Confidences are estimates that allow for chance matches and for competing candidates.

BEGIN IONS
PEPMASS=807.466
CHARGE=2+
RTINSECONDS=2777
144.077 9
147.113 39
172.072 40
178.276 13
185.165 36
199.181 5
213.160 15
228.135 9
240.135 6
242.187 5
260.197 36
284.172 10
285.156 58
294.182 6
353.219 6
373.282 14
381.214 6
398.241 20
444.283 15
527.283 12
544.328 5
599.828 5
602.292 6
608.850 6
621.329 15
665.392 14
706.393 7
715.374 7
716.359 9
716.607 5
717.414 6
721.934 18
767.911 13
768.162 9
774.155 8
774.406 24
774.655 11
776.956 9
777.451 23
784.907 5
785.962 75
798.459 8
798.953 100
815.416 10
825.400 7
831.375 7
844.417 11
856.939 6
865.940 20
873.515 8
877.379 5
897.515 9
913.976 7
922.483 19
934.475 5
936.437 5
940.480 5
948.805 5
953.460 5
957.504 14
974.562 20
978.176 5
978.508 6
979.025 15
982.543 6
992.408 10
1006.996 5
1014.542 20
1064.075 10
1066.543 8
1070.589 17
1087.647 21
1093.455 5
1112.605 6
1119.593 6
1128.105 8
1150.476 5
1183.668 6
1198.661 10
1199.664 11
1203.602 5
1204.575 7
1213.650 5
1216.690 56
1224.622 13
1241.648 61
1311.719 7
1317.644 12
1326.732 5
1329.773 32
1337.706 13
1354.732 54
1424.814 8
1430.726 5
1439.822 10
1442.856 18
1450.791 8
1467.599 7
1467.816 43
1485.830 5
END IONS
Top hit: (+43.01)-QLIELTRTNELLK
Reliability: fairly confident
Formula: C70H124N20O23; Monoisotopic mass: 1612.9148 Da; Cleavages seen: 11 of 12; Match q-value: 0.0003; Source protein: Hyaluronan mediated motility receptor (HMMR, O75330); Position in protein: 139-151; Measured neutral mass: 1612.917 Da; Order not shown by the fragments: T8-N9
Fragment matches:
144.077 → a1
147.113 → y1
172.072 → b1
242.187 → y2-18
260.197 → y2
285.156 → b2
373.282 → y3
381.214 → b3-17
398.241 → b3
527.283 → b4
544.328 → y9(2+)
608.850 → y10(2+)
621.329 → b10(2+)
665.392 → y11(2+)
717.414 → y6
721.934 → y12(2+)
798.459 → precursor-18(2+)
798.953 → precursor-17(2+)
873.515 → y7
897.515 → b7
974.562 → y8
1087.647 → y9
1112.605 → b9
1199.664 → y10-17
1213.650 → a10
1216.690 → y10
1224.622 → b10-17
1241.648 → b10
1326.732 → a11
1329.773 → y11
1337.706 → b11-17
1354.732 → b11
1439.822 → a12
1442.856 → y12
1450.791 → b12-17
1467.816 → b12

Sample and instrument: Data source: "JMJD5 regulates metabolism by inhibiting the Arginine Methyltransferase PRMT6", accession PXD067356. Organisms in this study: Homo sapiens and Mus musculus. The study asks how the dioxygenase JMJD5 acts on its targets and identifies arginine hydroxylation of ISY1, which then inhibits PRMT6. These runs analyse ISY1 in the presence of wild-type or catalytically dead JMJD5, in triplicate, presumably to detect the JMJD5-dependent hydroxylation. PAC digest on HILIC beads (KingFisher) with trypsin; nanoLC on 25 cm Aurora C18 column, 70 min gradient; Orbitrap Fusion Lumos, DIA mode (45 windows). Sample details: genotype: JMJD5 catalytically dead mutant. Digestion: trypsin. The instrument in this experiment was Orbitrap Fusion Lumos; ions were fragmented by HCD.